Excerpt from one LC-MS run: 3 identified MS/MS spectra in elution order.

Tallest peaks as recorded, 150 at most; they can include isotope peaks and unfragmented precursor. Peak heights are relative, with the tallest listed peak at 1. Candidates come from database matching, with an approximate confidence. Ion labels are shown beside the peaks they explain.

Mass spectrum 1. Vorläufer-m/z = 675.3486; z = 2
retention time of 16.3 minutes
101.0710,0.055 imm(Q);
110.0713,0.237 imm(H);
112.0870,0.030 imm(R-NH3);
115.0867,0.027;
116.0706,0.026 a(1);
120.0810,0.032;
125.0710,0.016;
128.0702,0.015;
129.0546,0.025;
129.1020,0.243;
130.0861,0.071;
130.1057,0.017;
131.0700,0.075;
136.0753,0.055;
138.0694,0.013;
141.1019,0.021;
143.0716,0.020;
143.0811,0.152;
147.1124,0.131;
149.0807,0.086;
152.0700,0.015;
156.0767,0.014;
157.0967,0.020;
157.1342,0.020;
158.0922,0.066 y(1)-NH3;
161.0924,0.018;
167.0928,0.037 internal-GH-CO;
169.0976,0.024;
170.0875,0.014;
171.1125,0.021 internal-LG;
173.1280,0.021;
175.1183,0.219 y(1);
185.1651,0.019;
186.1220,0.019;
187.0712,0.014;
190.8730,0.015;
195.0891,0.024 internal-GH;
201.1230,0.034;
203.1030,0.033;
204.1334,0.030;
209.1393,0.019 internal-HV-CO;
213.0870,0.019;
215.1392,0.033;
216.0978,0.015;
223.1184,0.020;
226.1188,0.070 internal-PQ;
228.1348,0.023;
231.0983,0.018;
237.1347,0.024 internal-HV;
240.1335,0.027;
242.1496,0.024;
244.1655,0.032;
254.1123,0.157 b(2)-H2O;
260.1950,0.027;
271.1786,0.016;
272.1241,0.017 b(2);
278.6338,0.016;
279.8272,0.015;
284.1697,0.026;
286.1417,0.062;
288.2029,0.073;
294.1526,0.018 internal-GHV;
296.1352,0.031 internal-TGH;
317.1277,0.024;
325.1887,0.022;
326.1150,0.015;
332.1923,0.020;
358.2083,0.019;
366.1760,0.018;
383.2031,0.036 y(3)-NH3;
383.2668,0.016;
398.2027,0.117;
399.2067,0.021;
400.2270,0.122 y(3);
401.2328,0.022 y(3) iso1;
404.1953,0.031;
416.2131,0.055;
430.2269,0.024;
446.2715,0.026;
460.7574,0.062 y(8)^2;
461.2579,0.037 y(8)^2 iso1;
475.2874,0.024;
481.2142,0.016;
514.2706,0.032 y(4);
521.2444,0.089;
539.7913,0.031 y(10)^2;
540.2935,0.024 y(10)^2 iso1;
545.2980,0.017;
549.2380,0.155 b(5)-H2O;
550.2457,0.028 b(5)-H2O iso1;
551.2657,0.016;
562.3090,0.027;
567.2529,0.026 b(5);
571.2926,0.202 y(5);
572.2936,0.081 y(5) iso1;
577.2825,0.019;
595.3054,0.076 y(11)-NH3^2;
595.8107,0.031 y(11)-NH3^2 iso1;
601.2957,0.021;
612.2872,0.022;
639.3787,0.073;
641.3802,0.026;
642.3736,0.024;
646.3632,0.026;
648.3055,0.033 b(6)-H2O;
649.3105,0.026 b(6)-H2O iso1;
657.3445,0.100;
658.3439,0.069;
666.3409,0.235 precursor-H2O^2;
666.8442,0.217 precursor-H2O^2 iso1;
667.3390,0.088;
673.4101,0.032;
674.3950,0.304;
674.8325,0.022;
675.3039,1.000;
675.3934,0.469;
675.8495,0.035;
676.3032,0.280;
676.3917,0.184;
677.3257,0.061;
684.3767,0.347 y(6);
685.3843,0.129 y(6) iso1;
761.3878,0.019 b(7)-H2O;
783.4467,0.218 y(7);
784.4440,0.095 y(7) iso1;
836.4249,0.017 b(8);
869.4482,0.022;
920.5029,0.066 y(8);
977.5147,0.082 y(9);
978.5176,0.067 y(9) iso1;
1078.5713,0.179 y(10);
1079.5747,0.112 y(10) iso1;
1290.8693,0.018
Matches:
* (ac)-TQTGHVLGNPQR: 0.99
Modified residues: acetylation on the N-terminus; Bond coverage: 9 of 11; From protein: E3 ubiquitin-protein ligase RNF213 (RNF213, Q63HN8); Neutral mass: 1348.683 Da

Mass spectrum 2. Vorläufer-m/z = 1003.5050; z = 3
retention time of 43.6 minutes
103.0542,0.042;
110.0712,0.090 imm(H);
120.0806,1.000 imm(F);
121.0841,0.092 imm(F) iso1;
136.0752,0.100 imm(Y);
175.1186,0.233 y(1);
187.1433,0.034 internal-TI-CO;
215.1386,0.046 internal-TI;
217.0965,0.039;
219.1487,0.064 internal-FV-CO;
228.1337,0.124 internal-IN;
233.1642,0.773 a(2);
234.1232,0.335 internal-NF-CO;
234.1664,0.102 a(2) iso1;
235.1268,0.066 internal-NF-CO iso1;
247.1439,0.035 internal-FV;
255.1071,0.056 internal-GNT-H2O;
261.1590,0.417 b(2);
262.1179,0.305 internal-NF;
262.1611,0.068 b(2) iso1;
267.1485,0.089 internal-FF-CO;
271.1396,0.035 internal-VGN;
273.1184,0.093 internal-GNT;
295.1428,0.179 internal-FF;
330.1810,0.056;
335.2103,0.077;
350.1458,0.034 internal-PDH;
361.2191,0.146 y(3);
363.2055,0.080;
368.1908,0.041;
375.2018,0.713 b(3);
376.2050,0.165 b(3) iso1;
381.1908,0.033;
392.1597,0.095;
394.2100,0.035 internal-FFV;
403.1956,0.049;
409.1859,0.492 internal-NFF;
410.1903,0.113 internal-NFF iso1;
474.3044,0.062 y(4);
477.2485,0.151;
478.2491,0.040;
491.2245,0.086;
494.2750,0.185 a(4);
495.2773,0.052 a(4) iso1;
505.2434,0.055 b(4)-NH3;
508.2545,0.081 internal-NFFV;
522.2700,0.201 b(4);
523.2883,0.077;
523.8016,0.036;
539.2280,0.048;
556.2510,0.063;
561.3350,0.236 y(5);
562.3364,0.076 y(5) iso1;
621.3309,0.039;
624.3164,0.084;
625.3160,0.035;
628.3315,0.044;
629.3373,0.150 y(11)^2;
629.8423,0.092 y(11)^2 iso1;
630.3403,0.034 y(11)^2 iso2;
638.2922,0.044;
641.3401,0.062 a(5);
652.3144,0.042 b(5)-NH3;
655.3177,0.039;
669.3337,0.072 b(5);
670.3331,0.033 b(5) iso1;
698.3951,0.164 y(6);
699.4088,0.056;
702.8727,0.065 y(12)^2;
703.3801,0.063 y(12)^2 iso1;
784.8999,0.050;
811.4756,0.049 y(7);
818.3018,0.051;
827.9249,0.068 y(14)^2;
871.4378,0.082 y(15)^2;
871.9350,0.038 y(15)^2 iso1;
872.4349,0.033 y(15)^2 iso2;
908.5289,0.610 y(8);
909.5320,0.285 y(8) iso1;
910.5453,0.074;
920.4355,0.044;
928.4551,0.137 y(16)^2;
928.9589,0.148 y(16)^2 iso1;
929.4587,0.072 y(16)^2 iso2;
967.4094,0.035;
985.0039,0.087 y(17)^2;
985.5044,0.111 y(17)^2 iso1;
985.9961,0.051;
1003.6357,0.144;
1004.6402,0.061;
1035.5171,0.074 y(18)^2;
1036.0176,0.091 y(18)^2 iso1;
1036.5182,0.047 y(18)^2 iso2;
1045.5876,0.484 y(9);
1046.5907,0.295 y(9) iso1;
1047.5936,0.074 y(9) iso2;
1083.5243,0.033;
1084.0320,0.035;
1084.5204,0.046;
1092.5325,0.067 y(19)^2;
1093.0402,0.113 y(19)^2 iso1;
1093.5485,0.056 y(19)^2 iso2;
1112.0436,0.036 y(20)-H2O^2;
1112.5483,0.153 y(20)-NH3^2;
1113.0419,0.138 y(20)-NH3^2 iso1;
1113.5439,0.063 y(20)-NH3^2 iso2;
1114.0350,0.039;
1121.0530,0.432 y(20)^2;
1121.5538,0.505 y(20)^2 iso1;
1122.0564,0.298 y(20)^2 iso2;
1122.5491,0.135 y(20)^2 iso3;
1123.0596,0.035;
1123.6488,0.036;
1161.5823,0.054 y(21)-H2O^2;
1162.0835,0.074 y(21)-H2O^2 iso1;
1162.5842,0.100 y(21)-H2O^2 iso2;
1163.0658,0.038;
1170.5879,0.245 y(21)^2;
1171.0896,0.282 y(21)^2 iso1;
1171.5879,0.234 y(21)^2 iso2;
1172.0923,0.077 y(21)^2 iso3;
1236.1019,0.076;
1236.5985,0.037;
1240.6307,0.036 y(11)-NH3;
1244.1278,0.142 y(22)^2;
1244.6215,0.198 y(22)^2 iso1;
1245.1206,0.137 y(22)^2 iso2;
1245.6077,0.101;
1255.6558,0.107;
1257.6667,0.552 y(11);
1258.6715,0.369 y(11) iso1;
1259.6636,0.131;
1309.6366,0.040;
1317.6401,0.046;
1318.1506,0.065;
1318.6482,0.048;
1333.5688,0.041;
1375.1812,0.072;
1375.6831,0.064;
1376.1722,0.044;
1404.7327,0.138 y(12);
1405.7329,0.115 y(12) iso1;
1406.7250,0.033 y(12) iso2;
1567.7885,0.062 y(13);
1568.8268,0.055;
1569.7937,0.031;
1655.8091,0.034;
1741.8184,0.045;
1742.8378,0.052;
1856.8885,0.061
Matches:
* FINFFVGNTINSSYFPDHPLHSISVR: 0.99
Modified residues: none; Bond coverage: 22 of 25; From protein: Hepatocyte growth factor receptor (MET, P08581); Neutral mass: 3007.493 Da

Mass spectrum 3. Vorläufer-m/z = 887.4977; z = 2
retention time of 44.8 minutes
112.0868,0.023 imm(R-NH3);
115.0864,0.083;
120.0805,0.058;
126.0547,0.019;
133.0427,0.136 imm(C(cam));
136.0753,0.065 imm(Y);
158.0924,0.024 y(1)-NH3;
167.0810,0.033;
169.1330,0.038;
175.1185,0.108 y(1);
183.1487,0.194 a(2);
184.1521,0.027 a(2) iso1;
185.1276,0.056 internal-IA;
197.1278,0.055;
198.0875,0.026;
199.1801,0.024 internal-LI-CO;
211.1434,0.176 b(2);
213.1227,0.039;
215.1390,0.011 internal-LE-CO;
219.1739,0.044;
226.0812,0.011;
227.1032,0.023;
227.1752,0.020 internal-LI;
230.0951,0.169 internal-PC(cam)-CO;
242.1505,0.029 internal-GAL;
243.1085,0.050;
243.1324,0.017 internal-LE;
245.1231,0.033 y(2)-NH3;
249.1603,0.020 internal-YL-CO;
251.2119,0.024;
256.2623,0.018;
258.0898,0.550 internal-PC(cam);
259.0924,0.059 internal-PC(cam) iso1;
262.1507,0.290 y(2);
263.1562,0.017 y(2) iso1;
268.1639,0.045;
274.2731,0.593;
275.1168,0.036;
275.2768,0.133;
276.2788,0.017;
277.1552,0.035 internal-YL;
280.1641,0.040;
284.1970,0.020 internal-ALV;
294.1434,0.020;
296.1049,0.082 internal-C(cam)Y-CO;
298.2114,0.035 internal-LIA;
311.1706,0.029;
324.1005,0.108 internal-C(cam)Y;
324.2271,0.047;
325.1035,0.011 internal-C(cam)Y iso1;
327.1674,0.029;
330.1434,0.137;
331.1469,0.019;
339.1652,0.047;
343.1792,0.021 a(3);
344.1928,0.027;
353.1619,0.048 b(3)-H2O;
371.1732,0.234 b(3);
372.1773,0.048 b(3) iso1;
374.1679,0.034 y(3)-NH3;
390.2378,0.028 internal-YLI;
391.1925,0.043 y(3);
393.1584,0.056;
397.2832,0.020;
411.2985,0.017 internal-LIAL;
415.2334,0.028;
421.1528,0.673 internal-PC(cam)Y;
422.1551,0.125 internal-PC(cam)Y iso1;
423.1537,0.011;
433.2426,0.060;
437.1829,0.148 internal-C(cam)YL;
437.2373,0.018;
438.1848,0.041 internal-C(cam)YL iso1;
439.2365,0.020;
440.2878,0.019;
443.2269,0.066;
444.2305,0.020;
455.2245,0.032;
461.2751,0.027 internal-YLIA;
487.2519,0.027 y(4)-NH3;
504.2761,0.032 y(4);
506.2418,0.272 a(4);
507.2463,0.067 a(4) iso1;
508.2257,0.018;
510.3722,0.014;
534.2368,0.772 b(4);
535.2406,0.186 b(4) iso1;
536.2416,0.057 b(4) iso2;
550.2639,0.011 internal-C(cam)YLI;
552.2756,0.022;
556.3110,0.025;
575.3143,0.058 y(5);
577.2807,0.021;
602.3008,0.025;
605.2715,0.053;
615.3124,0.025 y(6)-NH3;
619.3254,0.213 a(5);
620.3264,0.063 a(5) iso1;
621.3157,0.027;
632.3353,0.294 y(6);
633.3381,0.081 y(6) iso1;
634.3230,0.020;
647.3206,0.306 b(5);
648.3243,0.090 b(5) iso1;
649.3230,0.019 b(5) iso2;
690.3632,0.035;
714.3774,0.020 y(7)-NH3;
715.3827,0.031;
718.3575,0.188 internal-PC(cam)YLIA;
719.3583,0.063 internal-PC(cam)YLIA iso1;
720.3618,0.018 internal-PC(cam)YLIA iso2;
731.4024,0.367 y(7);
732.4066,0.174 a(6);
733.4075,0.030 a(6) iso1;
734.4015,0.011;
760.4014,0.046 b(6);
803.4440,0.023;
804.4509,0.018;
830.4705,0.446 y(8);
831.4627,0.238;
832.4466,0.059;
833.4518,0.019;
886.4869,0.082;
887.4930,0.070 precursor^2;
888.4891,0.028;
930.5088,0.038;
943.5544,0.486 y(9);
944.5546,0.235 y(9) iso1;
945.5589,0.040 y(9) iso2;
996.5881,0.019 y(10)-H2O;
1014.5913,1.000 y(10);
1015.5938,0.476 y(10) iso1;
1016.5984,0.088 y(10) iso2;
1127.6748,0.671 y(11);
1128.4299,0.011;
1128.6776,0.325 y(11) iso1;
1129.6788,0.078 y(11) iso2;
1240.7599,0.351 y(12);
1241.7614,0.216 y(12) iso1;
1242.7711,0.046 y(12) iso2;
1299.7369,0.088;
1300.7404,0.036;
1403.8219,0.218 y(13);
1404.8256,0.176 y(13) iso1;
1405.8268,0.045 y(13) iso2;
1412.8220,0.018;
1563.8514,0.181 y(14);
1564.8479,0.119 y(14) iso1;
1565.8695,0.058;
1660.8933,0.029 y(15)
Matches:
* IPC(cam)YLIALVVGALESR: 0.99
Modified residues: carbamidomethylation on C3; Bond coverage: 15 of 15; From protein: Leukotriene A-4 hydrolase (LTA4H, P09960); Neutral mass: 1772.981 Da

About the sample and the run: Species sampled: Homo sapiens. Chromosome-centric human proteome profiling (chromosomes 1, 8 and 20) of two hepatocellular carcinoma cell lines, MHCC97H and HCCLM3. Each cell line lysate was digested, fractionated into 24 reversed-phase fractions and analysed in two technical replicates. Conditions of this sample: run type: fraction series; strain: MHCC97H; material: cells; health: hepatocellular carcinoma; method: Q Exactive, data-dependent LC-MS/MS. Peptides were fragmented with HCD.